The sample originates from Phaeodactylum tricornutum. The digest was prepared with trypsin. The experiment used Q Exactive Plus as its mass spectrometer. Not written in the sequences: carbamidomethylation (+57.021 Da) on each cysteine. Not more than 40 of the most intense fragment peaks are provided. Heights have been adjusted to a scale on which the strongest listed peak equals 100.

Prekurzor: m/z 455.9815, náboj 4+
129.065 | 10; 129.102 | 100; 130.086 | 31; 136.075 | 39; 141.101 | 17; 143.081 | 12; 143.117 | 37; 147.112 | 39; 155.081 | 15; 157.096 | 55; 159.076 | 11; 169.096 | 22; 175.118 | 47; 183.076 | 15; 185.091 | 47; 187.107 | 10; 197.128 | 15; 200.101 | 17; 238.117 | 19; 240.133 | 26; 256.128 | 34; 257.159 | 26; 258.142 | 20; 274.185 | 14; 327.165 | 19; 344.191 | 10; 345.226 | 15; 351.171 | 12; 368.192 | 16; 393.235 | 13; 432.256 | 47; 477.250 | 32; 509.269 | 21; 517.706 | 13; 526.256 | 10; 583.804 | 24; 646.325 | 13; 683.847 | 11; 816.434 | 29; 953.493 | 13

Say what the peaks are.
147.112 y1 +K, 509.269 y4 +SFQ, 646.325 y5 +H, 816.434 y7 +GL, 953.493 y8 +H, 477.250 y8^2, 583.804 y11^2 +GGV, 683.847 y13^2 +AE, 185.091 b2 +SP, 256.128 b3 +A, 327.165 b4 +A, 526.256 b6 +QA, 129.102 y1-H2O, 130.086 y1-NH3, 257.159 y2-H2O, 258.142 y2-NH3, 238.117 b3-H2O, 157.096 a2, 141.101 internal PA-CO, 143.081 internal AA, 169.096 internal PA, 200.101 internal AQ, 240.133 internal PAA, 368.192 internal PAAQ

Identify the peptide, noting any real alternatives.
  SPAAQAEGGVHGLHSFQK: high, 99%

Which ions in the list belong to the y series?
y1, y4, y5, y7, y8, y11 and y13.

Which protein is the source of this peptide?
Inosine-5'-monophosphate dehydrogenase (PHATRDRAFT_31718, B7FP55), residues 448 to 465.

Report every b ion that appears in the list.
b2, b3, b4 and b6.

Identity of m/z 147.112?
The annotation at m/z 147.112 is y1, which stands for the last residue (K), charge 1+.